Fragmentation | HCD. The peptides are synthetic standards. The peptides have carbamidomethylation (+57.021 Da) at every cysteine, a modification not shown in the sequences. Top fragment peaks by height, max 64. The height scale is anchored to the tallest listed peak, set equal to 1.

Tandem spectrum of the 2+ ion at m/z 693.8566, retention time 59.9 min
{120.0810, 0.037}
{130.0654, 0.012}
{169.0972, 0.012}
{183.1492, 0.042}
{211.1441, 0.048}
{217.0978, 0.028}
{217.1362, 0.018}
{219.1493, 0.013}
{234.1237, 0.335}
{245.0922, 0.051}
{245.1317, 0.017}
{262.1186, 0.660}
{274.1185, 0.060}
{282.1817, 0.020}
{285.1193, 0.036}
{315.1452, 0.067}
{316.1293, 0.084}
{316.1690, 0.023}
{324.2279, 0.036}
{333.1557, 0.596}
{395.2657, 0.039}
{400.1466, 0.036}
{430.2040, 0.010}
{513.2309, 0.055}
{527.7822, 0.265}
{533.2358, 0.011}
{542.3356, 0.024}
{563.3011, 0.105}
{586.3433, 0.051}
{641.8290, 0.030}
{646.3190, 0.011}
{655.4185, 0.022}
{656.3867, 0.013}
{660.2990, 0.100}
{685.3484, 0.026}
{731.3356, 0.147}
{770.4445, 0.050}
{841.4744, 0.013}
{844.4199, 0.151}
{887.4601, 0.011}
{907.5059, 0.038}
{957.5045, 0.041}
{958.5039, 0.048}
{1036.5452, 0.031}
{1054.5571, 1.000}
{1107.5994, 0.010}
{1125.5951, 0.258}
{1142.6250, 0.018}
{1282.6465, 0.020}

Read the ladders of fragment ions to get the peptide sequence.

The neutral mass of the precursor (m/z 693.8566, 2+) is 1385.699 Da.

Reading the y ions from the C-terminus, with water plus a proton (19.018) as the start:
y2 285.1193: +266.1015 = possibly E + H (order not shown)
y3 400.1466: +115.0273 = D
y4 513.2309: +113.0843 = L/I
y5 660.2990: +147.0681 = F
y6 731.3356: +71.0366 = A
y7 844.4199: +113.0843 = L/I
y8 957.5045: +113.0846 = L/I
y9 1054.5571: +97.0526 = P
y10 1125.5951: +71.0380 = A
Last y ion to whole peptide (MH+): 261.11 = possibly F + N (order not shown)

b ladder (N-terminus first), start = proton (1.007):
b2 262.1186: +261.1113 = possibly F + N (order not shown)
b3 333.1557: +71.0371 = A
b4 430.2040: +97.0483 = P

Partial sequence: <261.1113>APLLAFLD<266.1015>. L stands for leucine or isoleucine, which have the same mass.

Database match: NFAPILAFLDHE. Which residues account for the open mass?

261.1113 Da is NF, whose residues add up to 261.111.
266.1015 Da is HE, whose residues add up to 266.102.
Calculated mass 1385.698 Da; observed 1385.699 Da.

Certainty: very strong, 99%
Peak annotations:
ion	m/z
y2	285.1193
y3	400.1466
y4	513.2309
y5	660.2990
y6	731.3356
y7	844.4199
y8	957.5045
y9	1054.5571
y9 2+	527.7822
y10	1125.5951
y10 2+	563.3011
b2	262.1186
b3	333.1557
b4	430.2040
y9-H2O	1036.5452
b2-NH3	245.0922
b3-H2O	315.1452
b3-NH3	316.1293
a2	234.1237
parent-NH3 2+	685.3484
int AP	169.0972
int PI-CO	183.1492
int PI	211.1441
int API	282.1817
int PIL	324.2279
int APIL	395.2657
int PILAF	542.3356
int PILAFL	655.4185
imm F	120.0810
y8 iso1	958.5039